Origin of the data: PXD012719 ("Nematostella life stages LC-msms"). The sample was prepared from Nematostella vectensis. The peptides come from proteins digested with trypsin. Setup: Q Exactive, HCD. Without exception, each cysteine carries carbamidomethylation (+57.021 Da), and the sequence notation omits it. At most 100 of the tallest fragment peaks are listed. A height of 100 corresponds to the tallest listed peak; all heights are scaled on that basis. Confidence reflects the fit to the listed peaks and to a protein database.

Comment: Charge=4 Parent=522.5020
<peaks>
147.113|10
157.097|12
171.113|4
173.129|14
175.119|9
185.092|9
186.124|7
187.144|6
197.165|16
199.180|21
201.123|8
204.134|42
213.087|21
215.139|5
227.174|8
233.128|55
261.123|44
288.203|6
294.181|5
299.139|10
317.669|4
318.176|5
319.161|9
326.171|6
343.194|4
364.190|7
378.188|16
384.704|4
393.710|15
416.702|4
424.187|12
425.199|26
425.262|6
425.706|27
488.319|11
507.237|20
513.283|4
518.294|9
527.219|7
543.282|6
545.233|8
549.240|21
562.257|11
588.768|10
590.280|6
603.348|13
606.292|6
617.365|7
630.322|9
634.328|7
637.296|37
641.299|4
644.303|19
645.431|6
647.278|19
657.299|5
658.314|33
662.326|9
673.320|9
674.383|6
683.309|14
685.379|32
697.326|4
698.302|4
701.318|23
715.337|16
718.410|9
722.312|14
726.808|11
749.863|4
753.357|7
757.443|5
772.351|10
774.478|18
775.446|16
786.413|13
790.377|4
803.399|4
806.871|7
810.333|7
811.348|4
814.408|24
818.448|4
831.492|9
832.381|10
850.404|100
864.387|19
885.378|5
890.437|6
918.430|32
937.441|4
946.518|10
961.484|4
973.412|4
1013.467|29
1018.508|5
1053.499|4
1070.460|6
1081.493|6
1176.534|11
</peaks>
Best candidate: GVDDRGTLPYYPYRDDGK (secure)
PTMs: none | Molecular formula: C92H135N25O31 | Calculated monoisotopic mass: 2085.9756 Da | Precursor error: +1.6 ppm | Cleavages seen: 10 of 17 | Order taken from the database: G1-V2, D3-T7, Y13-D15
Marked peaks: {"147.113": "y1", "157.097": "b2", "186.124": "y2-H2O", "204.134": "y2", "319.161": "y3", "416.702": "y7-H2O++", "424.187": "int PYY", "425.199": "y10+++", "425.706": "y7++", "507.237": "y8++", "588.768": "y9++", "637.296": "y10++", "644.303": "y16+++", "647.278": "int PYRDD", "683.309": "b7-H2O", "701.318": "b7", "753.357": "y6", "786.413": "a8", "814.408": "b8", "850.404": "y7", "1013.467": "y8", "1176.534": "y9"}